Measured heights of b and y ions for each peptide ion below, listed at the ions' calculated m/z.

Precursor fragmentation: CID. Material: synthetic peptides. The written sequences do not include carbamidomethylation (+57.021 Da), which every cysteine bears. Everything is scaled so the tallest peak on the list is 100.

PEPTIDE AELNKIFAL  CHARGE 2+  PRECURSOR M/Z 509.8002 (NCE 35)
201.087,37 "b2"
203.139,37 "y2"
314.171,15 "b3"
350.207,33 "y3"
408.734,5 "b7++"
409.760,29 "y7++"
428.214,11 "b4"
444.253,66 "b8++"
463.292,15 "y4"
474.282,5 "y8++"
556.309,19 "b5"
591.386,11 "y5"
669.393,50 "b6"
705.429,39 "y6"
816.461,86 "b7"
818.513,94 "y7"
887.499,100 "b8"

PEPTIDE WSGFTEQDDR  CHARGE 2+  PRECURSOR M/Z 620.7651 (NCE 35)
175.119,2 "y1"
274.119,22 "b2"
290.146,34 "y2"
331.140,7 "b3"
382.164,1 "y6++"
405.173,21 "y3"
455.699,2 "y7++"
478.208,14 "b4"
484.209,4 "y8++"
527.725,3 "y9++"
533.231,47 "y4"
579.256,4 "b5"
662.274,48 "y5"
708.299,5 "b6"
763.322,90 "y6"
836.357,3 "b7"
910.390,18 "y7"
951.384,23 "b8"
967.412,100 "y8"
1054.444,26 "y9"
1066.411,6 "b9"

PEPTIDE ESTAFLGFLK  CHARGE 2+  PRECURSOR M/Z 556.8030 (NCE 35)
217.082,2 "b2"
260.197,9 "y2"
389.167,2 "b4"
407.265,11 "y3"
448.766,10 "y8++"
464.287,100 "y4"
536.235,2 "b5"
577.371,86 "y5"
649.319,3 "b6"
706.341,1 "b7"
724.439,68 "y6"
795.476,11 "y7"
896.524,9 "y8"
966.493,2 "b9"

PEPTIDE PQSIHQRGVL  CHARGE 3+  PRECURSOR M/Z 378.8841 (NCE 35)
132.102,19 "y1"
226.119,22 "b2"
231.170,2 "y2"
282.150,47 "b5++"
286.679,3 "y5++"
313.151,8 "b3"
346.180,8 "b6++"
355.209,34 "y6++"
411.751,5 "y7++"
424.230,10 "b7++"
426.235,19 "b4"
444.293,19 "y4"
452.741,29 "b8++"
455.267,54 "y8++"
502.275,100 "b9++"
519.296,51 "y9++"
563.294,5 "b5"
572.352,56 "y5"
709.410,5 "y6"

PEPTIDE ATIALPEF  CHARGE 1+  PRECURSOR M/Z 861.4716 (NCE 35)
286.176,2 "b3"
357.213,9 "b4"
392.182,100 "y3"
470.297,58 "b5"
505.266,11 "y4"
567.350,4 "b6"
576.303,5 "y5"
689.387,4 "y6"
696.393,14 "b7"
790.435,1 "y7"

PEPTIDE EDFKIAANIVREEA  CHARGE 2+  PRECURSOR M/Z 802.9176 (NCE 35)
245.077,4 "b2"
348.140,1 "y3"
388.203,1 "b7++"
392.145,4 "b3"
415.722,3 "y7++"
445.224,3 "b8++"
451.241,2 "y8++"
486.759,3 "y9++"
501.766,8 "b9++"
504.241,20 "y4"
520.240,9 "b4"
543.301,6 "y10++"
551.301,4 "b10++"
603.310,24 "y5"
607.349,13 "y11++"
629.351,14 "b11++"
633.324,15 "b5"
680.883,61 "y12++"
693.872,15 "b12++"
704.361,19 "b6"
716.394,14 "y6"
738.396,24 "y13++"
758.394,100 "b13++"
775.398,14 "b7"
830.437,22 "y7"
889.441,4 "b8"
901.474,33 "y8"
972.511,94 "y9"
1002.525,11 "b9"
1085.595,44 "y10"
1101.594,8 "b10"
1213.690,4 "y11"
1257.695,3 "b11"
1360.758,1 "y12"
1386.738,2 "b12"